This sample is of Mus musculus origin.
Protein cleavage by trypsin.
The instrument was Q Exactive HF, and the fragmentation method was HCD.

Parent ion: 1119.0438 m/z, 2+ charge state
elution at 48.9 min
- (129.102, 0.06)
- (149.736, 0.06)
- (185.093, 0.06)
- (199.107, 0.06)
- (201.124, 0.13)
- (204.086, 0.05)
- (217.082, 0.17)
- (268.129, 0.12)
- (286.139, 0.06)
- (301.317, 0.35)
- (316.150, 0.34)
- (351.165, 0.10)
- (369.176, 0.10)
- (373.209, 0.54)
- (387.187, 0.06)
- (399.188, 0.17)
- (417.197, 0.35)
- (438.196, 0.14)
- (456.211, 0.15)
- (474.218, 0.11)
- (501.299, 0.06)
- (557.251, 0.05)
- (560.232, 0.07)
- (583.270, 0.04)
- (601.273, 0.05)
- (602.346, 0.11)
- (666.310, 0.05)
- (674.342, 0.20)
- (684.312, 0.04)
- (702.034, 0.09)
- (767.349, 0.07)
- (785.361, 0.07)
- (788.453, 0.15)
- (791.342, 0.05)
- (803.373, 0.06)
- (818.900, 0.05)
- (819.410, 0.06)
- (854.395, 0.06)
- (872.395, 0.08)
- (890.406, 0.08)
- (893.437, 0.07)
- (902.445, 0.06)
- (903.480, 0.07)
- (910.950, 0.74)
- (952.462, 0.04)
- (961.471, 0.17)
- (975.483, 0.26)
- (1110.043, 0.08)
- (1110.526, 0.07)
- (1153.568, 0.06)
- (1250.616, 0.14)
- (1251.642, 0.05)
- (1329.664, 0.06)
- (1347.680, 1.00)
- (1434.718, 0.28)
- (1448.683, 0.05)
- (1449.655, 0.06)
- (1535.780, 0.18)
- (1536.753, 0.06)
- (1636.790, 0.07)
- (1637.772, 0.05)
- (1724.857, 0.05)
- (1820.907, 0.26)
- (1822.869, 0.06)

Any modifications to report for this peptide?
Nope.

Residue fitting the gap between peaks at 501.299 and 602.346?
It works out to 101.047, which fits threonine (T) (residue mass 101.048).

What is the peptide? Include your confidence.
#1 TDVTPSTTSPPSYDSVTKPEK (prob. 99%)

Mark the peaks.
1347.68  y12
910.95  y17++
373.21  y3
417.20  b4
316.15  b3
1434.72  y13
1820.91  y17
674.34  y12++
1535.78  y14
961.47  y18++
399.19  b4-H2O
217.08  b2
788.45  y7
1250.62  y11
201.12  internal VT
268.13  internal TPS-H2O
474.22  internal PSTTS
602.35  y5
369.18  internal SPPS
872.40  b9-H2O
1110.04  prec-H2O++
890.41  b9
1110.53  prec-NH3++
560.23  internal PPSYD
1636.79  y15
903.48  y8
785.36  b8-H2O
286.14  internal TPS
1449.66  b14
199.11  internal TP
803.37  b8
387.19  internal TPST
1329.66  y12-H2O
1153.57  y10
129.10  y1-H2O
501.30  y4
902.45  y17-NH3++
185.09  internal PS
601.27  b6
818.90  y15++
684.31  b7-H2O
583.27  b6-H2O
952.46  y18-H2O++

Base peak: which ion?
The ion y12 gives the peak at m/z 1347.680; it corresponds to the last 12 residues (PPSYDSVTKPEK), charge 1+.

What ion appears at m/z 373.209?
m/z: 373.209 | Ion: y3 | Description: the last 3 residues (PEK), charge 1+

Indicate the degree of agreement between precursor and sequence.
Theoretical m/z = 1119.0446, thus error = -0.7 ppm.

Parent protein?
Sodium channel protein type 2 subunit alpha (Scn2a, B1AWN6), residues 1964 to 1984.